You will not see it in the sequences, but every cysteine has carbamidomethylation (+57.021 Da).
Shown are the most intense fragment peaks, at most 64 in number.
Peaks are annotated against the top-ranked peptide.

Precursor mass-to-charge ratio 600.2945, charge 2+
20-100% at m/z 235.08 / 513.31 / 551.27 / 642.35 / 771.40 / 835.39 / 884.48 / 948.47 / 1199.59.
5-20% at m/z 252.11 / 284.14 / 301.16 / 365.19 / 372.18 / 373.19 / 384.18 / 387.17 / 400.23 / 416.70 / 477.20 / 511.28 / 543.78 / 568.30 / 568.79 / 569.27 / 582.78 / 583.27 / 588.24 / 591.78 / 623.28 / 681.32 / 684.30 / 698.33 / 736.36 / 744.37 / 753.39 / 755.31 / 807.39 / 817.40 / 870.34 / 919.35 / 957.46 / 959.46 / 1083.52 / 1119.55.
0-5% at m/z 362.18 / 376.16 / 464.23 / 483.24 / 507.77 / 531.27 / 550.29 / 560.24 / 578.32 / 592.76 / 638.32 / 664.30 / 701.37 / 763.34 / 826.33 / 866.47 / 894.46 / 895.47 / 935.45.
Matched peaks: 464.23 -> y4 | 835.39 -> y7 | 948.47 -> y8 | 252.11 -> b2 | 365.19 -> b3 | 623.28 -> b5 | 736.36 -> b6 | 807.39 -> b7 | 376.16 -> y3-NH3 | 400.23 -> y4-CH4SO | 513.31 -> y5-CH4SO | 642.35 -> y6-CH4SO | 771.40 -> y7-CH4SO | 884.48 -> y8-CH4SO | 235.08 -> b2-NH3 | 477.20 -> b4-NH3 | 591.78 -> prec-NH3++ | 372.18 -> int IEE
Peptide call: NHIEELAAM[Oxidation]R (99%)
Modified residues: oxidation on M9
Error: -1.7 ppm
Backbone bonds with an ion: 5 of 9
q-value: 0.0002

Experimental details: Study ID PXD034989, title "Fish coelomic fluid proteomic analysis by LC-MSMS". Digestion protease: trypsin. The instrument in this experiment was timsTOF Pro.